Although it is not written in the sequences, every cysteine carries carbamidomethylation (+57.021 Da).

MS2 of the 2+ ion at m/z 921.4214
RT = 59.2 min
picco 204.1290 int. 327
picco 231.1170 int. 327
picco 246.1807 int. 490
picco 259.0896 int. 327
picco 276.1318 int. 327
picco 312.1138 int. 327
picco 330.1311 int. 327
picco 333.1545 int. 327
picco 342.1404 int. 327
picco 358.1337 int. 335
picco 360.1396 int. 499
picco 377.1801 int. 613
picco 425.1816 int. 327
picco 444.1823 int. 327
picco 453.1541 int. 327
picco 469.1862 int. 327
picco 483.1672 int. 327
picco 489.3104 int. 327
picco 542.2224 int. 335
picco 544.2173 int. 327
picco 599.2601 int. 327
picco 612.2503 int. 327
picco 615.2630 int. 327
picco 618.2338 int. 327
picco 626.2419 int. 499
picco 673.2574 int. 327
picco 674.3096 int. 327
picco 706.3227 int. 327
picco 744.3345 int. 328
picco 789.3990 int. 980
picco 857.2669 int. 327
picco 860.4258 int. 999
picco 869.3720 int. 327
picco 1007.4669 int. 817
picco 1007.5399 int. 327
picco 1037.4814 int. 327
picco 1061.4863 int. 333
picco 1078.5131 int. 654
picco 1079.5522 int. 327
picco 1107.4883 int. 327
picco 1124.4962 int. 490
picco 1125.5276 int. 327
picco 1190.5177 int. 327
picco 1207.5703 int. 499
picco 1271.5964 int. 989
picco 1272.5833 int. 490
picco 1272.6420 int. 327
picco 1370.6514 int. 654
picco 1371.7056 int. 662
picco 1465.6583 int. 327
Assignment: FQTEEEAFAWNNEVK (prob. 0.99)
Calculated monoisotopic mass: 1840.8268 Da | Mass error: +0.8 ppm | Precursor neutral mass: 1840.828 Da | Residues the ladder does not order: F1-Q2, A7-F8, W10-E13, V14-K15
What each peak is: y2 (246.1807); y6 (789.3990); y7 (860.4258); y9 (1078.5131); y10 (1207.5703); y12 (1465.6583); b2 (276.1318); b3 (377.1801); b5-17 (618.2338); int(EEA) (330.1311); int(NNE) (358.1337); int(TEE) (360.1396); int(WNNE) (544.2173)

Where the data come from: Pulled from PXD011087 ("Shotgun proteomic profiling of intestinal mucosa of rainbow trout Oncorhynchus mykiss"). Derived from Oncorhynchus mykiss. The peptides come from proteins digested with trypsin. Data acquired on TripleTOF 5600.